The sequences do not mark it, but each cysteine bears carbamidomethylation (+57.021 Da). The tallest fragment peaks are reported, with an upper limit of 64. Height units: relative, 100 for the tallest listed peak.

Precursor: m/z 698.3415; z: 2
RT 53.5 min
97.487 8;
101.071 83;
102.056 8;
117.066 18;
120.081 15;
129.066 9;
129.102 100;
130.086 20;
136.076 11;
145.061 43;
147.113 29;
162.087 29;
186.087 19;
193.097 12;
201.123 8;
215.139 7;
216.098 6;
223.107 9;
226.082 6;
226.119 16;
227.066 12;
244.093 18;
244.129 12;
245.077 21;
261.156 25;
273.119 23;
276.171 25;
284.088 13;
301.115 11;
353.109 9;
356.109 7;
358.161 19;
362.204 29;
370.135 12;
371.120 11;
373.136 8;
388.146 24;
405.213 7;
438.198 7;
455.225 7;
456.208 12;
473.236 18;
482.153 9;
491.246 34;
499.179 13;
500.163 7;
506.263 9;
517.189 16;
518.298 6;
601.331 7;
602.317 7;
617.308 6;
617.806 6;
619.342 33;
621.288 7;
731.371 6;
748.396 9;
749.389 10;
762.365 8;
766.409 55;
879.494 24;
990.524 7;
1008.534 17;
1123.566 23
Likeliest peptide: SGQDEIFKETNK (medium, 75%)
Assignments: 101.07 = Imm-Q, 102.06 = Imm-E, 117.07 = a2, 120.08 = Imm-F, 129.10 = y1-H2O, 130.09 = y1-NH3, 145.06 = b2, 147.11 = y1, 186.09 = int GQ, 216.10 = int TN, 227.07 = int DE-H2O, 244.09 = int QD, 244.13 = y2-NH3, 245.08 = int DE, 261.16 = y2, 273.12 = b3, 276.17 = int FK, 301.12 = int GQD, 358.16 = int DEI, 362.20 = y3, 370.14 = b4-H2O, 371.12 = b4-NH3, 373.14 = int QDE, 388.15 = b4, 405.21 = int FKE, 473.24 = y4-H2O, 491.25 = y4, 499.18 = b5-H2O, 500.16 = b5-NH3, 506.26 = int FKET, 517.19 = b5, 518.30 = int EIFK, 601.33 = y5-H2O, 602.32 = y5-NH3, 617.31 = y10-H2O++, 617.81 = y10-NH3++, 619.34 = y5, 748.40 = y6-H2O, 749.39 = y6-NH3, 766.41 = y6, 879.49 = y7, 990.52 = y8-H2O, 1008.53 = y8, 1123.57 = y9

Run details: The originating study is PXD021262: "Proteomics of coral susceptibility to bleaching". Recorded for this sample: organism: Montipora capitata; material: coral tissue and skeletal matrix. The peptides come from proteins digested with trypsin. Recorded with HCD fragmentation (instrument: Q Exactive).